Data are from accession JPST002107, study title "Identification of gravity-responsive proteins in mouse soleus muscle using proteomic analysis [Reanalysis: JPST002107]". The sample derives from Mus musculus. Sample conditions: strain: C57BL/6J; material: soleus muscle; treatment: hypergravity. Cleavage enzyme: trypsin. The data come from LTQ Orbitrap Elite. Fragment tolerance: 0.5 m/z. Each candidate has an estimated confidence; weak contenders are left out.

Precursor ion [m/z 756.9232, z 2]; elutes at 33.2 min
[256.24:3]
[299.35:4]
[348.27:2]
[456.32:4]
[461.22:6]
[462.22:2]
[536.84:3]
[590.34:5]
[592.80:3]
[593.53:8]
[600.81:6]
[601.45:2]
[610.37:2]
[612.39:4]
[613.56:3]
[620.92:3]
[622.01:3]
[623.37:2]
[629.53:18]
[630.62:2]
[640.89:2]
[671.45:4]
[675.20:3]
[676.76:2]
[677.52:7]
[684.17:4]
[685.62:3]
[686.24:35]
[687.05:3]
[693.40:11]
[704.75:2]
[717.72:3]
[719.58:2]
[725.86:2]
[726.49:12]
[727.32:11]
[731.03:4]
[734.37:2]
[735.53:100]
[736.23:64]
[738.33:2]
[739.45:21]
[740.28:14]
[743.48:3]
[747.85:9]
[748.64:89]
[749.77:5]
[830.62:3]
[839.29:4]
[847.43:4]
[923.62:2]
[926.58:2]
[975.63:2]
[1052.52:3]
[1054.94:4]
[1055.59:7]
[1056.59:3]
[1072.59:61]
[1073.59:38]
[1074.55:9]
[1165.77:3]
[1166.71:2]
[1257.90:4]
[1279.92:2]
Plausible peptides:
1. (+43.01)-VLGKPKQEELNSK | high, 85%
Modifications: carbamylation on the N-terminus
Chemical formula: C65H113N19O22
Calculated mass: 1511.8308 Da
Mass error: +0.7 ppm
Matched intensity: 32%
Backbone bonds with an ion: 9 of 12
From protein: Myosin light chain 3 (Myl3, P09542)
Observed mass: 1511.832 Da
Stretches of unproven order: G3-K4, Q7-E8, S12-K13
Fragment matches: 256.24 is b2; 348.27 is y3; 461.22 is y4; 462.22 is y4 13C; 536.84 is y9++; 590.34 is y5; 629.53 is y11++; 686.24 is y12++; 747.85 is precursor-H2O++; 847.43 is y7; 923.62 is b8; 975.63 is y8; 1052.52 is b9; 1055.59 is y9-NH3; 1056.59 is y9-NH3 13C; 1072.59 is y9; 1073.59 is y9 13C; 1165.77 is b10; 1166.71 is b10 13C; 1279.92 is b11